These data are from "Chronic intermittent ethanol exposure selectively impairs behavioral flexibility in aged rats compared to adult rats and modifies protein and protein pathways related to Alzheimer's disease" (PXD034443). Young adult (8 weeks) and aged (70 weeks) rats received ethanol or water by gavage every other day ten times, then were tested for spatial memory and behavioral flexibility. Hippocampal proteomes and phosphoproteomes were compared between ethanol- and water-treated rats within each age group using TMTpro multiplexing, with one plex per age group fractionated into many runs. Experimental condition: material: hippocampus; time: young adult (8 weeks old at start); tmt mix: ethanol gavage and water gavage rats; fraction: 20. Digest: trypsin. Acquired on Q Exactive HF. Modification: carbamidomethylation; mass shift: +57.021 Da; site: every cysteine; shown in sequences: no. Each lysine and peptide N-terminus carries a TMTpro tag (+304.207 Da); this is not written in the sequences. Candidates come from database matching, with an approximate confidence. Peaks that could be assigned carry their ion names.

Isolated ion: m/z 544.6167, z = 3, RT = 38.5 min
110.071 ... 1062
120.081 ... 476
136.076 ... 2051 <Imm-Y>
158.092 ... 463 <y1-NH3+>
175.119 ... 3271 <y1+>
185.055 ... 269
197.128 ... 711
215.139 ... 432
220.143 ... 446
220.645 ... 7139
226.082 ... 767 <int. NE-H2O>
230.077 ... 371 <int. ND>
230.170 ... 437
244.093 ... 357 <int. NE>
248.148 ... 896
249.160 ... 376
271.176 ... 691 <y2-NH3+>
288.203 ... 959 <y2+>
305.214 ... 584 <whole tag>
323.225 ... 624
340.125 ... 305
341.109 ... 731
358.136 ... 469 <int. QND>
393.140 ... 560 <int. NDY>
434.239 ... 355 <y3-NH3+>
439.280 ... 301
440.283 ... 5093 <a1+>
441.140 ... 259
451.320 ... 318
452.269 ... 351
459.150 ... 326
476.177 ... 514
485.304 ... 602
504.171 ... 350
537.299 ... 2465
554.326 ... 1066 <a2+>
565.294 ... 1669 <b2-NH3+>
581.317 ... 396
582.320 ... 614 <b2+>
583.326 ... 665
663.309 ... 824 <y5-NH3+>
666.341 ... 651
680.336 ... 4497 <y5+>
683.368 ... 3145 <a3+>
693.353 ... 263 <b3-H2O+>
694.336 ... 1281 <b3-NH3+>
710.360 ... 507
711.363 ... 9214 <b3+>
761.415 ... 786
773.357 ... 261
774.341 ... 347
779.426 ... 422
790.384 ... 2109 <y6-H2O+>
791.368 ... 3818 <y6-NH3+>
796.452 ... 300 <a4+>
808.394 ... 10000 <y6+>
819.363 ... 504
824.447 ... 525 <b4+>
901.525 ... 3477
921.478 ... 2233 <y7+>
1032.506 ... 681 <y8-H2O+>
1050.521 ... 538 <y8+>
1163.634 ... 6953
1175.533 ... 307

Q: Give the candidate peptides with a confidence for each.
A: YNEIQNDYLR - 99%

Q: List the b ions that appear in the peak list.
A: b2, b3 and b4.

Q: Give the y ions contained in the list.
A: y1, y2, y5, y6, y7 and y8.

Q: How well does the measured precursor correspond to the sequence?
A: We calculate m/z 544.6165, so the error is +0.4 ppm.

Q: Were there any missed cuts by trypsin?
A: It has none.